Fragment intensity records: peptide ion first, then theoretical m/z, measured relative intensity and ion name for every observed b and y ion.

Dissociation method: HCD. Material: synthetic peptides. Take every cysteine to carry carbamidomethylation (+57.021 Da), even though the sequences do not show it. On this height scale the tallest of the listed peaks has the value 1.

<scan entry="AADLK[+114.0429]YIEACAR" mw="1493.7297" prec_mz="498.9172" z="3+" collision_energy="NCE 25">
<mz>143.081 175.119 203.597 239.116 246.156 258.108 307.169 360.179 371.193 388.701 406.187 441.711 445.243 477.224 562.779 606.266 613.330 619.322 676.835 712.354 719.350 776.394 882.414 889.478 1018.520 1124.552</mz>
<relInt>0.160 0.030 0.010 0.030 0.060 0.150 0.010 0.040 0.050 0.030 0.180 0.020 0.010 0.470 0.230 1.000 0.100 0.100 0.160 0.070 0.230 0.280 0.200 0.050 0.020 0.010</relInt>
<ion>"b2" "y1" "y3(2+)" "y4(2+)" "y2" "b3" "b5(2+)" "y6(2+)" "b4" "b6(2+)" "y3" "y7(2+)" "b7(2+)" "y4" "y8(2+)" "y5" "b5" "y9(2+)" "y10(2+)" "y11(2+)" "y6" "b6" "y7" "b7" "b8" "y8"</ion>
</scan>

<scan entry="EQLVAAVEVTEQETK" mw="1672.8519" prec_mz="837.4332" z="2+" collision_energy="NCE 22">
<mz>147.113 248.160 258.108 371.193 377.203 470.261 505.262 541.298 612.335 634.304 708.883 711.404 735.352 834.420 840.446 939.515 963.463 1062.531 1133.568 1204.606 1303.674 1416.758</mz>
<relInt>0.053 0.053 0.263 0.368 0.053 0.368 0.105 0.211 0.263 0.158 0.053 0.263 0.316 0.263 0.105 0.105 0.737 0.526 0.631 1.000 0.263 0.158</relInt>
<ion>"y1" "y2" "b2" "b3" "y3" "b4" "y4" "b5" "b6" "y5" "y13(2+)" "b7" "y6" "y7" "b8" "b9" "y8" "y9" "y10" "y11" "y12" "y13"</ion>
</scan>

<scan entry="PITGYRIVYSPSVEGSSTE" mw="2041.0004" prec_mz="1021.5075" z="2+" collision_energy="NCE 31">
<mz>148.060 211.144 249.108 312.192 336.140 369.213 423.172 480.194 532.300 575.816 609.236 624.343 667.859 688.378 717.393 781.914 801.462 810.425 853.941 892.389 900.530 979.421 1063.594 1150.625 1334.710 1433.779 1510.738 1562.821 1619.843 1706.875 1730.823 1831.871</mz>
<relInt>0.290 0.410 0.760 0.200 0.230 0.050 0.050 0.140 0.070 0.130 0.310 0.060 0.250 0.210 0.050 0.150 0.180 0.080 0.040 0.400 0.580 0.130 0.840 1.000 0.230 0.410 0.030 0.320 0.090 0.070 0.030 0.050</relInt>
<ion>"y1" "b2" "y2" "b3" "y3" "b4" "y4" "y5" "b9(2+)" "b10(2+)" "y6" "b11(2+)" "b12(2+)" "b6" "b13(2+)" "b14(2+)" "b7" "b15(2+)" "b16(2+)" "y9" "b8" "y10" "b9" "b10" "b12" "b13" "y14" "b14" "b15" "b16" "y16" "y17"</ion>
</scan>

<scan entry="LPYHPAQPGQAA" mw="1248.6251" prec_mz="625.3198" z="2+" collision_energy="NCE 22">
<mz>161.092 289.151 443.225 452.737 481.248 511.266 545.277 568.778 571.283 580.796 679.356 739.373 807.415 961.489 1089.548</mz>
<relInt>0.140 0.040 0.800 0.030 0.030 0.100 0.860 0.060 0.060 0.940 0.070 0.080 1.000 0.120 0.250</relInt>
<ion>"y2" "y3" "y5" "b8(2+)" "b9(2+)" "b4" "b10(2+)" "y11(2+)" "y6" "b11(2+)" "b6" "y8" "b7" "b9" "b10"</ion>
</scan>

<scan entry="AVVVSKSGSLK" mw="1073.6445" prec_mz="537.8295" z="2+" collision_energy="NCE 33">
<mz>147.113 171.113 260.197 270.181 310.192 347.229 353.708 369.250 403.243 404.250 452.777 456.282 491.282 502.311 619.377 671.409 706.409 728.430 805.478 815.462 904.546 1003.615</mz>
<relInt>0.170 0.650 0.020 0.450 0.020 0.020 0.060 0.040 0.240 0.050 0.570 0.010 0.240 0.100 0.170 0.010 1.000 0.020 0.910 0.030 0.720 0.020</relInt>
<ion>"y1" "b2" "y2" "b3" "y6(2+)" "y3" "y7(2+)" "b4" "y8(2+)" "y4" "y9(2+)" "b5" "y5" "y10(2+)" "y6" "b7" "y7" "b8" "y8" "b9" "y9" "y10"</ion>
</scan>

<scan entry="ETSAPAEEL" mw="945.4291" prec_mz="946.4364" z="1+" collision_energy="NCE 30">
<mz>132.102 231.098 261.145 318.130 389.167 390.187 461.224 557.257 558.277 629.314 686.299 815.342</mz>
<relInt>0.070 0.040 0.030 0.050 0.040 0.060 0.040 0.030 1.000 0.090 0.020 0.030</relInt>
<ion>"y1" "b2" "y2" "b3" "b4" "y3" "y4" "b6" "y5" "y6" "b7" "b8"</ion>
</scan>

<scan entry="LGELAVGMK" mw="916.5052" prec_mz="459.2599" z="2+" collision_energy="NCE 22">
<mz>147.113 171.113 278.153 300.155 335.175 374.207 402.718 413.239 434.243 484.277 505.280 583.345 618.364 747.407 771.407 804.428</mz>
<relInt>0.050 0.410 0.020 0.320 0.210 0.050 0.010 0.090 0.150 0.060 0.380 0.040 0.390 0.450 0.020 1.000</relInt>
<ion>"y1" "b2" "y2" "b3" "y3" "y7(2+)" "y8(2+)" "b4" "y4" "b5" "y5" "b6" "y6" "y7" "b8" "y8"</ion>
</scan>

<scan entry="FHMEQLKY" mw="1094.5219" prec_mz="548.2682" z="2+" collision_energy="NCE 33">
<mz>182.081 285.135 310.176 337.142 416.175 423.260 474.734 545.218 551.319 673.276 680.361 786.360 811.402 948.461</mz>
<relInt>0.150 1.000 0.390 0.010 0.280 0.070 0.340 0.160 0.030 0.320 0.050 0.200 0.200 0.020</relInt>
<ion>"y1" "b2" "y2" "b5(2+)" "b3" "y3" "y7(2+)" "b4" "y4" "b5" "y5" "b6" "y6" "y7"</ion>
</scan>

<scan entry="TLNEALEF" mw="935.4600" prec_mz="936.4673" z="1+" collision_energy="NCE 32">
<mz>215.139 329.182 458.225 529.262 642.346</mz>
<relInt>1.000 0.875 0.885 0.969 0.281</relInt>
<ion>"b2" "b3" "b4" "b5" "b6"</ion>
</scan>

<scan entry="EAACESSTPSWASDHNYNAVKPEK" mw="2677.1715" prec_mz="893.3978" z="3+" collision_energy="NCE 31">
<mz>147.113 201.087 272.124 276.155 373.208 432.155 501.303 561.197 671.409 701.341 736.860 829.900 873.416 921.942 948.515 972.466 1015.982 1059.498 1062.558 1124.019 1199.617 1204.035 1239.553 1314.644 1401.676 1472.713 1658.792 1745.824 1842.877</mz>
<relInt>0.090 0.240 0.100 0.070 1.000 0.050 0.260 0.020 0.030 0.040 0.050 0.050 0.060 0.540 0.050 0.120 0.100 0.220 0.060 0.090 0.100 0.040 0.040 0.040 0.080 0.090 0.030 0.050 0.030</relInt>
<ion>"y1" "b2" "b3" "y2" "y3" "b4" "y4" "b5" "y6" "y12(2+)" "y13(2+)" "y14(2+)" "y15(2+)" "y16(2+)" "y8" "y17(2+)" "y18(2+)" "y19(2+)" "y9" "y20(2+)" "y10" "y21(2+)" "y22(2+)" "y11" "y12" "y13" "y14" "y15" "y16"</ion>
</scan>

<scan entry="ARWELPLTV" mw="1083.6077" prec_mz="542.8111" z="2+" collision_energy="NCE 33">
<mz>118.086 219.134 228.146 272.137 328.679 377.206 414.225 429.271 433.748 484.272 543.267 656.352 753.404 866.488 967.536</mz>
<relInt>0.150 0.560 0.020 0.020 0.030 0.240 0.010 0.070 0.010 0.050 0.410 1.000 0.050 0.760 0.100</relInt>
<ion>"y1" "y2" "b2" "b4(2+)" "b5(2+)" "b6(2+)" "b3" "y4" "b7(2+)" "b8(2+)" "b4" "b5" "b6" "b7" "b8"</ion>
</scan>

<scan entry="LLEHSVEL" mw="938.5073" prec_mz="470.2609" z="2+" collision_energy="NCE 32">
<mz>132.102 227.175 261.145 290.658 493.277 580.309 584.304 679.377 713.346 808.420 826.430</mz>
<relInt>1.000 0.110 0.060 0.040 0.240 0.400 0.080 0.300 0.110 0.510 0.140</relInt>
<ion>"y1" "b2" "y2" "b5(2+)" "b4" "b5" "y5" "b6" "y6" "b7" "y7"</ion>
</scan>

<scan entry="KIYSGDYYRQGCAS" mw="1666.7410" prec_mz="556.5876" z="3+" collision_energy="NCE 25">
<mz>106.050 177.087 242.186 332.669 337.118 394.139 405.250 414.200 421.185 495.732 502.716 522.198 549.303 573.783 637.812 664.330 666.323 678.299 746.338 781.856 827.393 841.362</mz>
<relInt>0.410 0.200 0.030 0.020 0.030 0.010 0.020 0.020 0.020 0.020 0.010 0.040 0.020 0.160 0.100 0.180 0.230 0.090 0.970 1.000 0.110 0.050</relInt>
<ion>"y1" "y2" "b2" "b6(2+)" "y3" "y4" "b3" "b7(2+)" "y7(2+)" "b8(2+)" "y8(2+)" "y5" "b5" "b9(2+)" "b10(2+)" "b6" "b11(2+)" "y6" "b12(2+)" "b13(2+)" "b7" "y7"</ion>
</scan>

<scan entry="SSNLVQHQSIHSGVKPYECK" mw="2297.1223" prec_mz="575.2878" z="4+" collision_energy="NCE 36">
<mz>147.113 175.071 289.114 307.143 348.655 402.198 436.186 534.263 557.275 599.249 602.793 696.302 702.851 766.880 824.397 835.409 899.439 948.973 980.487 1067.519 1204.578</mz>
<relInt>0.420 0.350 0.130 0.750 0.120 0.120 0.070 0.250 0.270 0.120 0.090 1.000 0.090 0.140 0.130 0.390 0.110 0.100 0.250 0.310 0.120</relInt>
<ion>"y1" "b2" "b3" "y2" "y5(2+)" "b4" "y3" "y9(2+)" "y14(3+)" "y4" "y10(2+)" "y5" "y12(2+)" "y13(2+)" "y6" "y14(2+)" "y15(2+)" "y16(2+)" "y8" "y9" "y10"</ion>
</scan>